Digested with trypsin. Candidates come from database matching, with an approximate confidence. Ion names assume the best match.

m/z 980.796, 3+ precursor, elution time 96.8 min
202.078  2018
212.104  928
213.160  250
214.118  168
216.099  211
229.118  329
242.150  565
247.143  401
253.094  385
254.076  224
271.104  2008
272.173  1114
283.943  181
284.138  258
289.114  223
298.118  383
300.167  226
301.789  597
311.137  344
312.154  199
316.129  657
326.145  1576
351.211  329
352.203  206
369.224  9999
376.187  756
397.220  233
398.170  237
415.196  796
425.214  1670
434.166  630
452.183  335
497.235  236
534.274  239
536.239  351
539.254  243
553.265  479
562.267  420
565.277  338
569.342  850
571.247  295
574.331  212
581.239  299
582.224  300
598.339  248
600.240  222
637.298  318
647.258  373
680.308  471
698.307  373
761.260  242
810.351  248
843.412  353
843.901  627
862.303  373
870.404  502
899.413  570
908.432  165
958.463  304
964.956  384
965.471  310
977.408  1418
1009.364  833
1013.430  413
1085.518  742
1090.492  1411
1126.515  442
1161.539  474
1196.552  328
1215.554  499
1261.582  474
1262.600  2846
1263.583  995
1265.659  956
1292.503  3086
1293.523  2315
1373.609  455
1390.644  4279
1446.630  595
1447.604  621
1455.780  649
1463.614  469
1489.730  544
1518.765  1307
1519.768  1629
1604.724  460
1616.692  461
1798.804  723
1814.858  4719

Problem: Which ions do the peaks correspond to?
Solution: 272.173 is y2 +PR, 369.224 is y3 +P, 569.342 is y5 +SI, 977.408 is y6 +C(gsh), 1090.492 is y7 +L, 1161.539 is y8 +A, 1262.600 is y9 +T, 1390.644 is y10 +Q, 1489.730 is y11 +V, 1814.858 is y14 +PNN, 202.078 is b2 +NS, 289.114 is b3 +S, 452.183 is b4 +Y, 698.307 is b6 +FV, 1013.430 is b8 +EW, 1126.515 is b9 +I, 351.211 is y3-H2O, 352.203 is y3-NH3, 1373.609 is y10-NH3, 899.413 is y14-NH3²⁺, 271.104 is b3-H2O, 434.166 is b4-H2O, 581.239 is b5-H2O, 582.224 is b5-NH3, 680.308 is b6-H2O, 212.104 is int. PN, 214.118 is int. NV, 229.118 is int. VE, 247.143 is int. FV, 298.118 is int. EW-H2O, 311.137 is int. YF, 316.129 is int. EW, 326.145 is int. PNN, 376.187 is int. FVE, 397.220 is int. WIP, 398.170 is int. SYF, 415.196 is int. VEW, 425.214 is int. PNNV, 497.235 is int. SYFV, 562.267 is int. FVEW

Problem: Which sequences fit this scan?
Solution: NSSYFVEWIPNNVQTALC(gsh)SIPPR
Estimated probability: 90%

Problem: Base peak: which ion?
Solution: For m/z 369.224, the assignment is y3: the last 3 residues (PPR), charge 1+.